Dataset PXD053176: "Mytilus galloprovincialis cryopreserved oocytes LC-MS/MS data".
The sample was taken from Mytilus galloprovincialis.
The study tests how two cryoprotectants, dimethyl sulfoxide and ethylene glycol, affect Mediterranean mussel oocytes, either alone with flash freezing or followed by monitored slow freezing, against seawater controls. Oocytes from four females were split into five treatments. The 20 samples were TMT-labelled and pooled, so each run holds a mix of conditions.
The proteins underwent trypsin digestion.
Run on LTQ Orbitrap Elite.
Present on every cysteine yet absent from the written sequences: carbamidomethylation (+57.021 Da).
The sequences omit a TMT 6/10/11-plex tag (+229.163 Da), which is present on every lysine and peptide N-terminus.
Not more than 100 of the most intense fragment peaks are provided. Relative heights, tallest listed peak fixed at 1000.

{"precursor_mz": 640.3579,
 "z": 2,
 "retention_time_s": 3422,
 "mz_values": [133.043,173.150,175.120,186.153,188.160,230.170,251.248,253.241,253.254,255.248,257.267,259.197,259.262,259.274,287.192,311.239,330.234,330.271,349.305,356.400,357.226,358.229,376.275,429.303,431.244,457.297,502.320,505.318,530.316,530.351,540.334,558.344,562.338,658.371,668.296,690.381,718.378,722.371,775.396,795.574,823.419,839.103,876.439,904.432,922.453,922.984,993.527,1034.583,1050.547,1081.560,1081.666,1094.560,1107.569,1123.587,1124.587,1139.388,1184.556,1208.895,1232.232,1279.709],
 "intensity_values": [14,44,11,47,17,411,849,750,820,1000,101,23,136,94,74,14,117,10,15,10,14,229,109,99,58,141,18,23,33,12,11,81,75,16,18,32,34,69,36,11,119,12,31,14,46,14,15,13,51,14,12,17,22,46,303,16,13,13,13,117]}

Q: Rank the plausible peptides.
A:
#1 GAVTCGEK: secure, 99%

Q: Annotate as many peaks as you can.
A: y1 (376.275), y2 (505.318), y3 (562.338), y4 (722.371), y5 (823.419), y7 (993.527), b1 (287.192), b2 (358.229), b3 (457.297), b4 (558.344), b5 (718.378), b6 (775.396), b7 (904.432), b4-H2O (540.334), a1 (259.197), a2 (330.234), a3 (429.303), a4 (530.351), a5 (690.381), a7 (876.439), parent (1279.709), immonium C(cam) (133.043), cleaved tag (230.170)

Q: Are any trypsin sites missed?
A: None.